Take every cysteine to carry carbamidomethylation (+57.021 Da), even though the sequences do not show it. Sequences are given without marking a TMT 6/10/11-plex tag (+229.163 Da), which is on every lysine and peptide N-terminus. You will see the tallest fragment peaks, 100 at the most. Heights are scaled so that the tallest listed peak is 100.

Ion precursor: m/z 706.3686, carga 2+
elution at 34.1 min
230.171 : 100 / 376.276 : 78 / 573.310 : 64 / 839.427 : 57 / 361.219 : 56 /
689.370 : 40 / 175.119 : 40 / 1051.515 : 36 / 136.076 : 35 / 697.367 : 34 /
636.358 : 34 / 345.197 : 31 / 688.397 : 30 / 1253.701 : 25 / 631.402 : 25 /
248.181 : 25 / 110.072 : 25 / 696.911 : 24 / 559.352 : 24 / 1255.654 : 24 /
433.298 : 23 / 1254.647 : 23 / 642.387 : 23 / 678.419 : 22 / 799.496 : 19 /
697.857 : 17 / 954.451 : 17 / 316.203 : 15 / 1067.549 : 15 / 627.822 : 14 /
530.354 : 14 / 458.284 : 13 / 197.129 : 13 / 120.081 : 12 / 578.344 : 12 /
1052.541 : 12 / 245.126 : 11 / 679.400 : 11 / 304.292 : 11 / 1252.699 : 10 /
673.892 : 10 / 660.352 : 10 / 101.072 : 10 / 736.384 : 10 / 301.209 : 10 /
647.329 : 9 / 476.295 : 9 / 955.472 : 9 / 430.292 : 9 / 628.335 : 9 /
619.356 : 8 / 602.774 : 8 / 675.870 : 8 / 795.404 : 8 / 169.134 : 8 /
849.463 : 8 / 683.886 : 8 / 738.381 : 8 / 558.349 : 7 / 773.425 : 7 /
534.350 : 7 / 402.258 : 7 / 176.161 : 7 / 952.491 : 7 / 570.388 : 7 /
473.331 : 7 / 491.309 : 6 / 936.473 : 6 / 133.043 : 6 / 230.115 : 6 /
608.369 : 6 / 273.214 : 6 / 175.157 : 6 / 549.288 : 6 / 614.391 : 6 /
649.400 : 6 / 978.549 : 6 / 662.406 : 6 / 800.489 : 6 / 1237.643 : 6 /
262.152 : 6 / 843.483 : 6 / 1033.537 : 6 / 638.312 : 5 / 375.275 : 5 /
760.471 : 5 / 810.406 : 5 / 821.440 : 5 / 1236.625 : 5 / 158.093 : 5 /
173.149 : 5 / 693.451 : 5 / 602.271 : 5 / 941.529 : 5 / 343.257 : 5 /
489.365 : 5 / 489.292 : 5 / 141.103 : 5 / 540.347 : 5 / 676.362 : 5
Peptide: DIN(deam)SLYDVSR
Confidence in the match: confident, 99%
Calculated monoisotopic mass: 1410.7194 Da
Matched intensity: 36%
Bond coverage: 7 of 9
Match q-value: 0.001
Protein's organism: Rattus norvegicus
Measured neutral mass: 1410.723 Da
Assigned peaks: imm. Y (136.076); y(1)-NH3 (158.093); y(1) (175.119); intact tag (230.171); y(2)-NH3 (245.126); y(2) (262.152); b(1) (345.197); y(3) (361.219); a(2) (430.292); b(2) (458.284); b(3) (573.310); precursor-H2O^2+ (697.367); precursor-NH3^2+ (697.857); b(5) (773.425); y(7) (839.427); y(8) (954.451); b(7) (1051.515); y(9) (1067.549)

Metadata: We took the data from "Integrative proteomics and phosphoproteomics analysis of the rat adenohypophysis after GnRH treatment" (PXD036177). Species: Rattus norvegicus. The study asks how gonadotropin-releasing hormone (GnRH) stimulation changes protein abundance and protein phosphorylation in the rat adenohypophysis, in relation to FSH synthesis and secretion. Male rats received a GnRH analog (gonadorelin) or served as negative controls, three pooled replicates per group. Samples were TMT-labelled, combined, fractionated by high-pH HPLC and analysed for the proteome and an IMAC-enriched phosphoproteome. Experimental condition: material: adenohypophysis; multiplexed conditions: negative control and GnRH (gonadorelin) treated. Cleaved with trypsin. How were the spectra acquired? On Q Exactive HF, using HCD.